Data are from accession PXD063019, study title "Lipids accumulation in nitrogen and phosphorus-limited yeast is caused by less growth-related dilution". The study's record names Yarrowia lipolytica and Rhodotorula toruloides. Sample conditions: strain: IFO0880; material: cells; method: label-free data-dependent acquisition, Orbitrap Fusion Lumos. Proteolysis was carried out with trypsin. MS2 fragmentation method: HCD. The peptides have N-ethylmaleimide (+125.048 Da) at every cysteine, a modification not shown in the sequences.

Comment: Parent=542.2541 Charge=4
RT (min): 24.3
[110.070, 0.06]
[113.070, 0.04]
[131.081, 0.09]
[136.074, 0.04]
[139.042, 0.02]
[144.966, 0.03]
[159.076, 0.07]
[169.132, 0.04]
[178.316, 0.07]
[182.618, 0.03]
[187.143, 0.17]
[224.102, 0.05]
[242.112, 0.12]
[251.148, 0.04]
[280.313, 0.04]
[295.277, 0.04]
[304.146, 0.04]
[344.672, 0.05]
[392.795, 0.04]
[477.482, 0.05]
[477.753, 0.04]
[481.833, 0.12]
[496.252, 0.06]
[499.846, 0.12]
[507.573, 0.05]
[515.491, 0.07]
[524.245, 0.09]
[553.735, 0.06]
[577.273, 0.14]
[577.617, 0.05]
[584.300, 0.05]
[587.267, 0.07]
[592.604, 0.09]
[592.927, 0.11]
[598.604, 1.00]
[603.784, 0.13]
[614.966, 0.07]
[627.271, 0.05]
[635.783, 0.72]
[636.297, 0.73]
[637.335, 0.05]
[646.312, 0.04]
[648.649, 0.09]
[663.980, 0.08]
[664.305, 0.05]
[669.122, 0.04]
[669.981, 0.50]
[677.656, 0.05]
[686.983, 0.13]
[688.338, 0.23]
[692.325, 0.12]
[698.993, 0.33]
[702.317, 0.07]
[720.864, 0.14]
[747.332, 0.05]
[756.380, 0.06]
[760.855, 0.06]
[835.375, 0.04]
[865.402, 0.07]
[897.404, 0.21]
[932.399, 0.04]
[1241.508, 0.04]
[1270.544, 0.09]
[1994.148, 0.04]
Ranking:
1) ASTIGTDHIPSHNM[+15.9949]PQNSSR - 99%
Mods: oxidation on M14
Precursor mass error: -2.2 ppm
Share of listed intensity explained: 62%
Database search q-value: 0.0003
Neutral mass: 2164.987 Da
Residues the ladder does not order: G5-D7, P10-N13, P15-R20
What each peak is: 110.07 (immonium H), 131.08 (a2), 159.08 (b2), 242.11 (b3-H2O), 251.15 (internal HI), 344.67 (y6++), 507.57 (y13+++), 598.60 (y16+++), 603.78 (y11-CH4SO++), 627.27 (y11-NH3++), 635.78 (y11++), 636.30 (y17+++), 669.98 (y18+++), 688.34 (y6), 692.33 (y12++), 698.99 (y19+++), 760.86 (y13++), 835.38 (y7), 865.40 (y16-CH4SO++), 897.40 (y16++)